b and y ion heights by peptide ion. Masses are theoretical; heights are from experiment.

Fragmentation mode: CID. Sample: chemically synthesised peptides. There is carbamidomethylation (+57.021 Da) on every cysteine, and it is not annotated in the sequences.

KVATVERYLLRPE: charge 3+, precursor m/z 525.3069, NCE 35
```text
	148.06 1 y1+
	201.11 1 y3++
	228.17 15 b2+
	245.11 18 y2+
	250.17 1 b5++
	257.65 1 y4++
	299.21 4 b3+
	314.19 1 y5++
	314.69 1 b6++
	392.74 14 b7++
	395.73 1 y6++
	400.26 3 b4+
	401.21 10 y3+
	473.78 67 y7++
	474.27 67 b8++
	499.32 6 b5+
	514.30 138 y4+
	530.81 1 b9++
	538.30 34 y8++
	587.83 63 y9++
	627.38 8 y5+
	628.37 10 b6+
	638.36 108 y10++
	665.40 63 b11++
	673.88 999 y11++
	713.93 1 b12++
	723.41 867 y12++
	790.45 19 y6+
	946.55 3 y7+
	947.53 2 b8+
	1060.61 1 b9+
	1075.59 1 y8+
```

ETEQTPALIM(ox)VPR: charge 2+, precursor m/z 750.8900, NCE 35
```text
	231.10 3 b2+
	272.17 61 y2+
	360.14 9 b3+
	371.24 32 y3+
	408.24 2 y7++
	456.77 28 y8++
	488.20 16 b4+
	507.29 12 y9++
	518.28 159 y4+
	571.32 374 y10++
	589.25 179 b5+
	631.36 226 y5+
	635.84 22 y11++
	686.30 10 b6+
	686.37 10 y12++
	744.44 57 y6+
	757.34 2 b7+
	815.48 21 y7+
	870.42 71 b8+
	912.53 999 y8+
	983.50 69 b9+
	1013.58 154 y9+
	1130.54 24 b10+
	1141.64 32 y10+
	1229.61 62 b11+
	1270.68 6 y11+
	1326.66 2 b12+
```

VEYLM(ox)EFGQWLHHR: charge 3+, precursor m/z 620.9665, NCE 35
```text
	175.12 2 y1+
	225.12 1 y3++
	229.12 72 b2+
	312.18 12 y2+
	392.18 26 b3+
	449.24 13 y3+
	467.24 14 y7++
	505.27 12 b4+
	540.78 20 y8++
	562.32 11 y4+
	605.30 54 y9++
	652.30 7 b5+
	678.82 125 y10++
	735.36 145 y11++
	748.40 7 y5+
	775.36 5 b12++
	781.34 13 b6+
	816.89 999 y12++
	843.89 7 b13++
	876.46 1 y6+
	881.41 116 y13++
	928.41 5 b7+
	933.48 3 y7+
	985.43 2 b8+
	1080.55 1 y8+
	1113.49 5 b9+
	1209.59 1 y9+
	1299.57 1 b10+
	1412.66 1 b11+
```